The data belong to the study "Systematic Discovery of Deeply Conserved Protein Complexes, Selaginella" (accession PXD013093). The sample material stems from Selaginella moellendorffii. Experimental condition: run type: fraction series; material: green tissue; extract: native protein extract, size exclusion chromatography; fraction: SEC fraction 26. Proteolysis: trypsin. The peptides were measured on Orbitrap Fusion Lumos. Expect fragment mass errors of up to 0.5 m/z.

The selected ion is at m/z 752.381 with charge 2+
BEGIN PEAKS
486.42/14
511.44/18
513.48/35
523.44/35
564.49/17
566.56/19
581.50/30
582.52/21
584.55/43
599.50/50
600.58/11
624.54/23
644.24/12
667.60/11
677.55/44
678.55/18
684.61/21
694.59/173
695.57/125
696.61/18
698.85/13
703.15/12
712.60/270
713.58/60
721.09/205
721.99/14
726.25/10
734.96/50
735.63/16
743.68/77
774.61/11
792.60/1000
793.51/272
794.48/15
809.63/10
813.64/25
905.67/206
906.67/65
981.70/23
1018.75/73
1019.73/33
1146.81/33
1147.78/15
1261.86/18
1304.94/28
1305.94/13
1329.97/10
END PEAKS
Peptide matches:
* AQGTQLLPGDGYQR, probability 99%
Mods: none
Molecular formula: C64H102N20O22
Explained intensity: 77%
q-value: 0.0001
Species: Selaginella moellendorffii
Measured neutral mass: 1502.747 Da
Order not fixed by the main ion series: A1-Q2, G9-D10, G11-R14
Identified fragments: y7 = 792.60, y7 M+1 = 793.51, b7 = 712.60, y8 = 905.67, b7-H2O = 694.59, precursor-H2O²⁺ = 743.68, y9 = 1018.75, y8 M+1 = 906.67, b7 M+1 = 713.58, b6 = 599.50, y6-H2O = 677.55, y4 = 523.44, y10 = 1146.81, y9 M+1 = 1019.73, b6-H2O = 581.50, y12 = 1304.94, b10 = 981.70, y11²⁺ = 624.54, a7 = 684.61, y10 M+1 = 1147.78, y12 M+1 = 1305.94, b6 M+1 = 600.58, b8 = 809.63